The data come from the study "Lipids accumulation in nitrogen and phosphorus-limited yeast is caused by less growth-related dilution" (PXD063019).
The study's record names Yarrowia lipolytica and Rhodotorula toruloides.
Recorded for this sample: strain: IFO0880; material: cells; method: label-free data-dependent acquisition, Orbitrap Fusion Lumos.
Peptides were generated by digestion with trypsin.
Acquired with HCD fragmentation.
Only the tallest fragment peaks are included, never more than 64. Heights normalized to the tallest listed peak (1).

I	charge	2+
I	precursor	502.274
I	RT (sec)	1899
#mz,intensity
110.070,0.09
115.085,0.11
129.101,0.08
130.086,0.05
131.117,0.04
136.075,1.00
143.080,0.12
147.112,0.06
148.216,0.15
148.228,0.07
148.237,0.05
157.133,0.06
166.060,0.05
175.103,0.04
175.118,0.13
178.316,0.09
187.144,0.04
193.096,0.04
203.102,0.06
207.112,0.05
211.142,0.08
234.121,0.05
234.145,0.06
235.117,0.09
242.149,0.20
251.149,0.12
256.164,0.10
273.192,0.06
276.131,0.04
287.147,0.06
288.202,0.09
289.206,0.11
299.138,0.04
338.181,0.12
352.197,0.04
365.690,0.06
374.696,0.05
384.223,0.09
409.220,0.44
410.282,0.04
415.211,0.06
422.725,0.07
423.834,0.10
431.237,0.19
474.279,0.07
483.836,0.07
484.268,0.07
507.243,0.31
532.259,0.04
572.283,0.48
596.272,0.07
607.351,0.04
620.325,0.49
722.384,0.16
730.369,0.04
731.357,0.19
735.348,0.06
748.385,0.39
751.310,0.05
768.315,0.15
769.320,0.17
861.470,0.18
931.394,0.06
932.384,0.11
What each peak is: 115.085 (a2); 129.101 (y1-H2O); 130.086 (y1-NH3); 143.080 (b2); 147.112 (y1); 234.145 (y2); 256.164 (b3); 365.690 (y7-H2O++); 374.696 (y7++); 384.223 (b4); 422.725 (y8-NH3++); 431.237 (y8++); 507.243 (y5); 620.325 (y6); 730.369 (y7-H2O); 731.357 (y7-NH3); 748.385 (y7); 861.470 (y8)
Likeliest peptide: AALQIGESSK (confidence 50%); AALQLGESSK (confidence 50%)
Leucine and isoleucine cannot be told apart here.